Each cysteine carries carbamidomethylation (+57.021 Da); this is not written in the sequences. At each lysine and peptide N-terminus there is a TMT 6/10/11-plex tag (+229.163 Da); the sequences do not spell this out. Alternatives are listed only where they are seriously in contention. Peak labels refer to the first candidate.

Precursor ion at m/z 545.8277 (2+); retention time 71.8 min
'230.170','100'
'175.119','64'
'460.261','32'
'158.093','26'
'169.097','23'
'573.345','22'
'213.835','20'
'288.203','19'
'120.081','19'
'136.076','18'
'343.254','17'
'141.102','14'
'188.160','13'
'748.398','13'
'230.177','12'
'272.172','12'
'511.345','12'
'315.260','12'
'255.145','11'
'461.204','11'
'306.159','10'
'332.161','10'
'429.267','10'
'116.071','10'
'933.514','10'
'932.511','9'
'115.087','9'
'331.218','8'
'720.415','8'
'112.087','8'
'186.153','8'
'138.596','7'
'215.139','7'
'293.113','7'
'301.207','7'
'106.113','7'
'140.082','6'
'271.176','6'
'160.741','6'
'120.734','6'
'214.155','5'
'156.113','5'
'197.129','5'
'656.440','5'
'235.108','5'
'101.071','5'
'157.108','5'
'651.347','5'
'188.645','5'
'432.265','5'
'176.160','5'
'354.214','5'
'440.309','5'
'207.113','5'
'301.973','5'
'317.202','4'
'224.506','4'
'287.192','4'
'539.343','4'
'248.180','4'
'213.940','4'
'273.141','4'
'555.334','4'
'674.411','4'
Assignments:
175.119	y1
288.203	y2
651.347	y5
748.398	y6
343.254	b1
440.309	b2
511.345	b3
674.411	b4
157.108	y1-H2O
158.093	y1-NH3
271.176	y2-NH3
315.260	a1
332.161	int. PAY
461.204	int. PAYE
112.087	immonium R-NH3
136.076	immonium Y
230.170	cleaved tag
Candidates:
- LPAYELR	very high
Mods: only the fixed ones; Monoisotopic mass: 1089.6385 Da; Error: +2.1 ppm; Intensity explained: 45%; Organism: Drosophila melanogaster; Measured neutral mass: 1089.641 Da

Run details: This one is from Drosophila melanogaster. Enzymatic digestion was performed using trypsin. For these spectra the fragmentation method was HCD.